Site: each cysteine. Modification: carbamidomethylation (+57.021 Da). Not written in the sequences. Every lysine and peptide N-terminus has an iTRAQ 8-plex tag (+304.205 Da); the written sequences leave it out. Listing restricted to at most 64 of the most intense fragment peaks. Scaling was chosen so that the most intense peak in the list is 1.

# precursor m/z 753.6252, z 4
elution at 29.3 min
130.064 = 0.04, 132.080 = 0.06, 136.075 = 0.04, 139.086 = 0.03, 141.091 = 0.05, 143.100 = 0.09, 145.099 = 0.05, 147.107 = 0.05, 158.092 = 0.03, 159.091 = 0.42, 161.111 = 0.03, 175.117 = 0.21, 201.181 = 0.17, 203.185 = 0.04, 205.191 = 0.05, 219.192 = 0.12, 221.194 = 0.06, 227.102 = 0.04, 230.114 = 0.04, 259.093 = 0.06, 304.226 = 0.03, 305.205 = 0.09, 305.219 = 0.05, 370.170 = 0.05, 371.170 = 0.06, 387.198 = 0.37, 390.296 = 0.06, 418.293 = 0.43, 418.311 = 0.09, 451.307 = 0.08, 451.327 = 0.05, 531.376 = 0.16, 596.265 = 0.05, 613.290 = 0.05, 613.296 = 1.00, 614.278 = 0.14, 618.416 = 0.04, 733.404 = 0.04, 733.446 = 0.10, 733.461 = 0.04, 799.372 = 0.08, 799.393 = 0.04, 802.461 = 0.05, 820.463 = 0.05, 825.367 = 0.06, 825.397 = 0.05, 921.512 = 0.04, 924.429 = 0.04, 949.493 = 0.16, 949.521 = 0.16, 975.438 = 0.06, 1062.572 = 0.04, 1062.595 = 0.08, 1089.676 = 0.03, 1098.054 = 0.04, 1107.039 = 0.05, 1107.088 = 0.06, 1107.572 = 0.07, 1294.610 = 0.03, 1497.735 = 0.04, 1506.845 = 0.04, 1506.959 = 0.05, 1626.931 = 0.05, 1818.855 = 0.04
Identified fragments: 613.30 (y5), 418.29 (b1), 159.09 (W immonium), 387.20 (y3), 175.12 (y1), 531.38 (b2), 949.52 (b6), 733.45 (b4), 1062.60 (b7), 799.37 (y6), 975.44 (y13++), 390.30 (a1), 370.17 (y3-NH3), 820.46 (b5), 596.27 (y5-NH3), 802.46 (b5-H2O), 1818.86 (y12), 227.10 (internal-PE), 618.42 (b3), 921.51 (a6), 1098.05 (b14-H2O++), 158.09 (y1-NH3)
Matches:
1) IISDSEIMKEDDNNWPEPDR [99%]
Modified residues: only the fixed ones
Formula: C115[13C]14H203N33[15N]2O45S
Monoisotopic mass: 3010.4803 Da
Mass error: -2.9 ppm
Backbone bonds with an ion: 12 of 19
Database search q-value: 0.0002
Measured neutral mass: 3010.472 Da
Order not fixed by the main ion series: K9-N14, P16-E17, P18-D19

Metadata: Organism of origin: Arachis hypogaea. Recorded for this sample: run type: fraction series; material: shell; extract: high-pH reversed-phase peptide fraction; itraq channels: mixed treatment conditions. Proteins were digested with trypsin. The measurements were made on TripleTOF 5600.